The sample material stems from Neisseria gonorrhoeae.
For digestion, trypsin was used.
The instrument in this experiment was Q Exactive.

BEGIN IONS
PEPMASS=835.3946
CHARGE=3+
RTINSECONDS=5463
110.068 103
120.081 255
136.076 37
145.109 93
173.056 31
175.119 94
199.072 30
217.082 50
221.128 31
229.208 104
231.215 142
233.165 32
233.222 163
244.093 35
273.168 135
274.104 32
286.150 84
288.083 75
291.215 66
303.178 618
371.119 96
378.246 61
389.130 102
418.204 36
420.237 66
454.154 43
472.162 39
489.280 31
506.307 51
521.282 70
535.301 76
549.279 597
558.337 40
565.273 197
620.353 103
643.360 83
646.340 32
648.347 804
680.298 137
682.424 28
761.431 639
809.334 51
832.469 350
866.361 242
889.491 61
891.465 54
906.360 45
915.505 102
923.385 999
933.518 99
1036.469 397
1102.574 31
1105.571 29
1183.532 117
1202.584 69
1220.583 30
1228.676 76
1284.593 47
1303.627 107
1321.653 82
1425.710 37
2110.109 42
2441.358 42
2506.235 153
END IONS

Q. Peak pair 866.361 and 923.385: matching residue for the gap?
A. Peak-to-peak difference 57.024; matches glycine (G), residue mass 57.021.

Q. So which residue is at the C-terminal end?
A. Arginine [R].

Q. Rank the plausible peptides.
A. (itraq4)-QFEVLATN(deam)GDTFLGGEDFDQR
Match probability: 95%
Other contenders: none in contention

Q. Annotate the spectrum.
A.
175.119,y1
303.178,y2
418.204,y3
565.273,y4
680.298,y5
866.361,y7
923.385,y8
1036.469,y9
1183.532,y10
1284.593,y11
273.168,b1
420.237,b2
549.279,b3
648.347,b4
761.431,b5
832.469,b6
933.518,b7
1105.571,b9
1220.583,b10
286.150,y2-17
906.360,y8-17
915.505,b7-18
1202.584,b10-18
1303.627,b11-18
521.282,a3
620.353,a4
173.056,int(N(deam)G)
199.072,int(TN(deam)-18)
217.082,int(TN(deam))
244.093,int(DQ)
274.104,int(TN(deam)G)
288.083,int(N(deam)GD)
389.130,int(TN(deam)GD)
120.081,imm. F
145.109,tag ion

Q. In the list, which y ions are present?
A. y1, y2, y3, y4, y5, y7, y8, y9, y10 and y11.

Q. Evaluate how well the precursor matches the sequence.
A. Computed m/z 835.3948, giving -0.2 ppm error.